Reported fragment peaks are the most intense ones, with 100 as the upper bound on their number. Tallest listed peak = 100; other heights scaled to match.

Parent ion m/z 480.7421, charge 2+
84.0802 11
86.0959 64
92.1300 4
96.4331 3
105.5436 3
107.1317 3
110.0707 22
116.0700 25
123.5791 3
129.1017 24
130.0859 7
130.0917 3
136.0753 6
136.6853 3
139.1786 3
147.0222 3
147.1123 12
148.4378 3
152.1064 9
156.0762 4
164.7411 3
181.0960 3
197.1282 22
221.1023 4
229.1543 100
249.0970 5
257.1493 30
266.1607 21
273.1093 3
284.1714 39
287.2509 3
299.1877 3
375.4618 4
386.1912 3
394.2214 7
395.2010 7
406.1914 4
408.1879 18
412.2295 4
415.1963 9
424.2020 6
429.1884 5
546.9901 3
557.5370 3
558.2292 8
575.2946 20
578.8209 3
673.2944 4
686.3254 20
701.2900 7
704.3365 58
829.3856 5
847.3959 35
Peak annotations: y1 147.1123; y2 284.1714; y3 412.2295; y4 575.2946; y5 704.3365; y6 847.3959; y6^2 424.2020; b2 257.1493; b3 386.1912; y1-H2O 129.1017; y1-NH3 130.0859; y2-H2O 266.1607; y3-H2O 394.2214; y3-NH3 395.2010; y5-H2O 686.3254; y6-H2O 829.3856; y6-H2O^2 415.1963; a2 229.1543; internal-E[+14.0157]E 273.1093; internal-YQH 429.1884; internal-EYQH 558.2292; imm. K-NH3 84.0802; imm. L/I 86.0959; imm. H 110.0707; imm. Y 136.0753
What it could be:
1. LE[+14.0157]EYQHK (90%)
Mass error: -1.7 ppm
Share of listed intensity explained: 76%
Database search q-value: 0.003
Order not shown by the fragments: none

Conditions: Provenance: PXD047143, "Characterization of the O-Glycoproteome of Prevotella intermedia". The sample was sourced from Prevotella intermedia ATCC 25611 = DSM 20706. The sample: strain: ATCC 25611. Enzymatic digestion was performed using trypsin. Spectra were acquired on Orbitrap Fusion Lumos.